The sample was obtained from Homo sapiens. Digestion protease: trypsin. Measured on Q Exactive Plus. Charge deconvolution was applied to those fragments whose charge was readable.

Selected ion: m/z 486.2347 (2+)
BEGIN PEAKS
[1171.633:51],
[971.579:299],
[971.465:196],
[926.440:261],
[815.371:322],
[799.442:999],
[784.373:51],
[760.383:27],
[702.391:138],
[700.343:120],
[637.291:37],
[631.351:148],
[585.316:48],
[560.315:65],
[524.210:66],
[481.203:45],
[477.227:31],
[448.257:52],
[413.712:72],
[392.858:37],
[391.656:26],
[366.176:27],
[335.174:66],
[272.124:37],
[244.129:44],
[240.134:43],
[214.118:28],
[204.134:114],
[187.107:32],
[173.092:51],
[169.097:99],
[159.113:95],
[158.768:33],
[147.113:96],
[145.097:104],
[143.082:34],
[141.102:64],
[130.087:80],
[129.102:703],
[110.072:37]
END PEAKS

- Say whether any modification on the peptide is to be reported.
  Yes, as follows: carbamidomethylation on the N-terminus.

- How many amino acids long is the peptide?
  8 residues.

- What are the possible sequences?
  [+57.0215]-VDDHLMGK (strong, 85%); another sequence or form (very weak, 15%)

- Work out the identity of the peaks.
  imm(H) 110.072
a1 129.102
y1-NH3 130.087
y1 147.113
y2-NH3 187.107
y2 204.134
a2 244.129
b2 272.124
y3 335.174
int(DHL) 366.176
y4 448.257
p-H2O^2+ 477.227
int(DDHL) 481.203
b4 524.210
y5 585.316
b5 637.291
y6 700.343
y7 815.371
p 971.465

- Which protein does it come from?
  Luc7-like protein 3 (LUC7L3, O95232), residues 208 to 215.

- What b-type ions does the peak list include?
  b2, b4 and b5.